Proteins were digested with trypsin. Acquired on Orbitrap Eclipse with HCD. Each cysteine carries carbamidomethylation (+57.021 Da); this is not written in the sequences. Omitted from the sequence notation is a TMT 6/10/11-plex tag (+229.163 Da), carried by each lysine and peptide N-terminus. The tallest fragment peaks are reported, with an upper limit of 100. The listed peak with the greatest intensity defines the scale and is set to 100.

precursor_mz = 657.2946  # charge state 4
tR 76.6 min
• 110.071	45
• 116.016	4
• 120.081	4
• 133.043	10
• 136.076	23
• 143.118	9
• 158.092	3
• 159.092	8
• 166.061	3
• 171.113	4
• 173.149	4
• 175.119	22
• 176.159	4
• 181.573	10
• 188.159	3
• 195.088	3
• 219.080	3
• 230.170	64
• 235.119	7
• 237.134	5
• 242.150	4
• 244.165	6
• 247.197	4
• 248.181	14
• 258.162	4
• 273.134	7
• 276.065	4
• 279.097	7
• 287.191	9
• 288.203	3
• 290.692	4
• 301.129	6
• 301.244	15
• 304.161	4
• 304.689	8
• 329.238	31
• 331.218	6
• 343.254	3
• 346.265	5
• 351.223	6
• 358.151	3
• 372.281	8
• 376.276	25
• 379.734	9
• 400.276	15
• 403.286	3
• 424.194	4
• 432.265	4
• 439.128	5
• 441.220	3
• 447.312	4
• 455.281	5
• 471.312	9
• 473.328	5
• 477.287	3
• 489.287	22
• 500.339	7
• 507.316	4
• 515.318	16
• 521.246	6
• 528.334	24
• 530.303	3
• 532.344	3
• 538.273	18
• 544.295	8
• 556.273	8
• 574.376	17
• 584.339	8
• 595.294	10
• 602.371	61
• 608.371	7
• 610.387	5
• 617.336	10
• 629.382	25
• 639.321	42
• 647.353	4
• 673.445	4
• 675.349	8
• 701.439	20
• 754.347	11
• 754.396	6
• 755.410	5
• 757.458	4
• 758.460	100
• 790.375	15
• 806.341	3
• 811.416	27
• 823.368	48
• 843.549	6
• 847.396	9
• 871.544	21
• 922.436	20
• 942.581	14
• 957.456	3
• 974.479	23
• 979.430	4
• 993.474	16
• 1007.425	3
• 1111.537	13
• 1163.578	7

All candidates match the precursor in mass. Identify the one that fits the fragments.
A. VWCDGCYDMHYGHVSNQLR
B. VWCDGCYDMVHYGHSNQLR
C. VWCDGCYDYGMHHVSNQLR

VWCDGCYDMVHYGHSNQLR, candidate B. Counting the matched b and y ions gives 11 for A, 15 for B and 10 for C.

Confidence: confident, 99%
Fragment matches:
| m/z | ion |
|---|---|
| 110.071 | imm(H) |
| 133.043 | imm(C(cam)) |
| 136.076 | imm(Y) |
| 158.092 | y1-NH3+ |
| 159.092 | imm(W) |
| 175.119 | y1+ |
| 230.170 | cleaved tag |
| 288.203 | y2+ |
| 301.244 | a1+ |
| 329.238 | b1+ |
| 358.151 | internal HYG |
| 439.128 | internal CYD |
| 515.318 | b2+ |
| 530.303 | y4+ |
| 556.273 | y9++ |
| 617.336 | y5+ |
| 647.353 | a3+ |
| 675.349 | b3+ |
| 754.396 | y6+ |
| 790.375 | b4+ |
| 811.416 | y7+ |
| 847.396 | b5+ |
| 957.456 | y8-NH3+ |
| 974.479 | y8+ |
| 979.430 | a6+ |
| 1007.425 | b6+ |
| 1111.537 | y9+ |